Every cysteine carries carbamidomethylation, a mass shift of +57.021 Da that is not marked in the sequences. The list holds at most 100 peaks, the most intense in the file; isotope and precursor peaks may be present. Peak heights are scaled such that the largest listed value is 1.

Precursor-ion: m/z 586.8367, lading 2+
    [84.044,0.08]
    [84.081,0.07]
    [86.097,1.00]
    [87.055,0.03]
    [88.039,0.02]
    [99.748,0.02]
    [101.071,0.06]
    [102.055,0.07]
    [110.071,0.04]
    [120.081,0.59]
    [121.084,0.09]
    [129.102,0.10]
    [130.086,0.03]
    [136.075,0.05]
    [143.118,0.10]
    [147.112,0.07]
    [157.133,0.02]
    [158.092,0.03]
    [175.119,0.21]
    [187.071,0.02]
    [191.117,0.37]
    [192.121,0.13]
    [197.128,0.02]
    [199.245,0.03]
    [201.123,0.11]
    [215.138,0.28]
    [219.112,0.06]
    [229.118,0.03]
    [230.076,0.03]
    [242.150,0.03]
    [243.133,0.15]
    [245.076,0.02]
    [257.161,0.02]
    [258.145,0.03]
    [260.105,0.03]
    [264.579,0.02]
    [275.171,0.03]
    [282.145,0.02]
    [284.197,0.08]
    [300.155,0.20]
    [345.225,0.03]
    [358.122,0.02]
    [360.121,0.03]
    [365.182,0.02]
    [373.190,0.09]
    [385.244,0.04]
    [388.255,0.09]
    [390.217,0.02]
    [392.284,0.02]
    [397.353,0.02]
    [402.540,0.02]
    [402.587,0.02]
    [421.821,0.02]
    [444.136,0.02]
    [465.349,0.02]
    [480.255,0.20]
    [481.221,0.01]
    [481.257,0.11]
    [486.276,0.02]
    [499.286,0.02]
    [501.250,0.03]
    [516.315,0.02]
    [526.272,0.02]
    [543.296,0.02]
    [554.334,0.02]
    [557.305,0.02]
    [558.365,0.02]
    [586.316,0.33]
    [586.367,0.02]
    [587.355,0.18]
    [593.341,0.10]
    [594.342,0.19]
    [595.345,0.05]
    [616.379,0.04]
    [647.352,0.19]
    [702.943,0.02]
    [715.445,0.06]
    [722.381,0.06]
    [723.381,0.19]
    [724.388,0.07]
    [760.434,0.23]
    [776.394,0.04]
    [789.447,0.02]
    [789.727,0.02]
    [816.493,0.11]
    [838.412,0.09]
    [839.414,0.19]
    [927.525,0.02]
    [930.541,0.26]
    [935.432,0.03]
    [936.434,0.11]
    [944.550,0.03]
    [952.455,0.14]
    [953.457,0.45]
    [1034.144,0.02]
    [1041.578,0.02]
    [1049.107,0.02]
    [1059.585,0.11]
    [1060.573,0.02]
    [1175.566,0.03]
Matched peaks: immonium E-H2O = 84.044; immonium K-NH3 = 84.081; immonium L/I = 86.097; immonium Q = 101.071; immonium E = 102.055; y(1)-H2O = 129.102; y(1)-NH3 = 130.086; y(1) = 147.112; a(2) = 215.138; b(2) = 243.133; y(2)-H2O = 257.161; y(2)-NH3 = 258.145; y(2) = 275.171; b(3)-H2O = 282.145; GII internal = 284.197; b(3) = 300.155; IMQ internal = 373.190; y(3) = 388.255; IIMQ internal = 486.276; y(4)-NH3 = 499.286; MQLQ internal = 501.250; y(4) = 516.315; y(5) = 647.352; y(6) = 760.434; y(8) = 930.541; y(9)-H2O = 1041.578; y(9) = 1059.585
Possible peptides:
1. IEGIIMQLQK - 99%
Modified residues: none
Precursor error: -3.9 ppm
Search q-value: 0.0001
From protein: Spectrin alpha chain (A0A5K4F8H0)
Residues: 1151-1160
Organism: Schistosoma mansoni
Observed mass: 1171.659 Da
Further peaks fit a co-eluting peptide: DLQTVNLTLR (2+, m/z 586.83): y(1) = 175.119; b(2) = 229.118; y(5) = 616.379; y(6) = 715.445; y(7) = 816.493; y(8) = 944.550

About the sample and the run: The sample was taken from Schistosoma mansoni. Sample conditions: material: esophageal fragment of adult worm; time: adult, 45 days after mouse infection. The peptides come from proteins digested with trypsin. Analysis was carried out on Q Exactive HF.